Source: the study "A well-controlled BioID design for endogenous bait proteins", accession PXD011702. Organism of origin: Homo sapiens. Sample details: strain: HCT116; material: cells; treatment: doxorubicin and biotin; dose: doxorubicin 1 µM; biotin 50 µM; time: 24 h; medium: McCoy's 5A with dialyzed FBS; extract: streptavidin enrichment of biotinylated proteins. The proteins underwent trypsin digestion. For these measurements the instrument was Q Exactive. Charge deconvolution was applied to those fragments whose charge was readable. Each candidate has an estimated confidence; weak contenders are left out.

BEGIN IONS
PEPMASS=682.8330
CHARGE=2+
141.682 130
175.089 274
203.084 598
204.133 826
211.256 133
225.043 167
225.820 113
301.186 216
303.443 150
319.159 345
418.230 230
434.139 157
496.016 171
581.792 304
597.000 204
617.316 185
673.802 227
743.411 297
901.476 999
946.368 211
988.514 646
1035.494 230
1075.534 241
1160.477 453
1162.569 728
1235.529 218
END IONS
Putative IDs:
  MASSSGTATNRPGK: 0.99
Organism: Homo sapiens
Observed mass: 1363.651 Da
Order not fixed by the main ion series: G6-T7, A8-R11, G13-K14
Peaks accounted for: {"y2": 204.13, "y3": 301.19, "y7": 743.41, "y9": 901.48, "y10": 988.51, "y11": 1075.53, "y12": 1162.57, "y12²⁺": 581.79, "y13²⁺": 617.32, "b2": 203.08, "a2": 175.09}